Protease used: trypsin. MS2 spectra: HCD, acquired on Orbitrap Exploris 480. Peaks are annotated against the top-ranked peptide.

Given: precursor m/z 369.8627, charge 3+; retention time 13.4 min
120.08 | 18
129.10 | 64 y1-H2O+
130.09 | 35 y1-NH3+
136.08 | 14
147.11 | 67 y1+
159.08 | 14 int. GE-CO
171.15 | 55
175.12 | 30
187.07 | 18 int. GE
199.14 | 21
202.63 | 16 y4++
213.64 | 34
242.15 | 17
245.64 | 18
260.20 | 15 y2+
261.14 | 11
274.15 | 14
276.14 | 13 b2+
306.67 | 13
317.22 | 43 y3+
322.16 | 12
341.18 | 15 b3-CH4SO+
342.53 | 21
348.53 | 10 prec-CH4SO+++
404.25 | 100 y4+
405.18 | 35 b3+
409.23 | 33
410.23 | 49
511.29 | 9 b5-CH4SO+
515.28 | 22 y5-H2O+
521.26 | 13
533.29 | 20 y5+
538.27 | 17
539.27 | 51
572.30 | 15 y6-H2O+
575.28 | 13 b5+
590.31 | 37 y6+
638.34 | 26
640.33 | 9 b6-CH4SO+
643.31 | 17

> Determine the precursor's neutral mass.
M = (m/z − 1.00728) × 3 = 1106.566 Da.

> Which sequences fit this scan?
M[Oxidation]KELGESGLK
Confidence: secure, 99%

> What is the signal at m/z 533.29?
m/z: 533.29 | Ion: y5+ | Description: the last 5 residues (ESGLK), charge 1+

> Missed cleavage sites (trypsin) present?
Total missed: 1 (after K2).

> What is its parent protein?
Polyadenylate-binding protein (pab-2, Q19579), residues 227 to 236.